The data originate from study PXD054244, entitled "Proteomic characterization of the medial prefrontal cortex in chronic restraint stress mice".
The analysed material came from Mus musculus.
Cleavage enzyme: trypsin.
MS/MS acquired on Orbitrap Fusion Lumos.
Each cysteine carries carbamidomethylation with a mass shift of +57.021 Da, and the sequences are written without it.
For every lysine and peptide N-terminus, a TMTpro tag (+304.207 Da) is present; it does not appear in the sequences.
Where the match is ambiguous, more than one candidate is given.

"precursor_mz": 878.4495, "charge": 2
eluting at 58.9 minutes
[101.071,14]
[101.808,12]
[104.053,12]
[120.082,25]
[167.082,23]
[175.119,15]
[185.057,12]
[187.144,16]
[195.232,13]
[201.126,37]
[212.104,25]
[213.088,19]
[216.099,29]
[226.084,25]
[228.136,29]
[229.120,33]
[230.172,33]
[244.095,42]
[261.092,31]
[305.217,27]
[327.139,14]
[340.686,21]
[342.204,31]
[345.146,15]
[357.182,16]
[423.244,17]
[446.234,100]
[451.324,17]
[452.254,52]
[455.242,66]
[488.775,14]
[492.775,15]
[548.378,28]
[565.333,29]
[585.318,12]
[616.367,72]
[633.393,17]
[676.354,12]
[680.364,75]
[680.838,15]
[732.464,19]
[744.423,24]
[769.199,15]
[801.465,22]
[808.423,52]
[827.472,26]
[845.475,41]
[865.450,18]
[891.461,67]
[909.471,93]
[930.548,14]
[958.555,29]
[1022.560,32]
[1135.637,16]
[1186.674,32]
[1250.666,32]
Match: M(ox)LDQTLLDLNEM
Reliability: high
Elemental formula: C68[13C]7H127N15[15N]2O26S2
Calculated monoisotopic mass: 1754.8755 Da
Precursor mass error: +5.1 ppm
Backbone bonds with an ion: 8 of 11
Residues the ladder does not order: L9-M12
Ion assignments: b1 at 452.25 | b2 at 565.33 | b3 at 680.36 | b4 at 808.42 | b5 at 909.47 | b6 at 1022.56 | b7 at 1135.64 | b8 at 1250.67 | y2-18 at 261.09 | b3-64 at 616.37 | b4-64 at 744.42 | b5-64 at 845.48 | b5-18 at 891.46 | b6-64 at 958.56 | b8-64 at 1186.67 | internal LLD at 342.20 | internal LDQ at 357.18 | immonium Q at 101.07 | immonium M at 104.05 | cleaved tag at 305.22